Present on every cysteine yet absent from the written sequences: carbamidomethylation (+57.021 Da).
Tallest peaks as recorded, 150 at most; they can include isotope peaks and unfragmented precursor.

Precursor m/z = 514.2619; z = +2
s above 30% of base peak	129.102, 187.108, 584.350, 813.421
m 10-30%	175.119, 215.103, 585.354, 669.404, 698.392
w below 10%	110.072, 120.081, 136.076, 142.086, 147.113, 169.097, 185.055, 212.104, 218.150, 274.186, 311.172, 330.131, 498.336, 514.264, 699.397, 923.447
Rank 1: DVDNPNVVR (0.99)
Molecular formula: C42H70N14O16
Share of listed intensity explained: 74%
Stretches of unproven order: D1-V2, P5-V7
Peak assignments:
- a2, 187.108
- y5, 584.350
- y7, 813.421
- y1, 175.119
- y6, 698.392
- b2, 215.103
- y5 13C, 585.354
- y6 13C, 699.397
- precursor^2, 514.264
- y2, 274.186
- b3, 330.131
- int PNV, 311.172
- int NP, 212.104

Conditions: Sample origin: Solanum lycopersicum. Recorded for this sample: strain: Micro-Tom; material: stamens from 10 mm floral buds. Digested with trypsin. The experiment used Q Exactive as its mass spectrometer.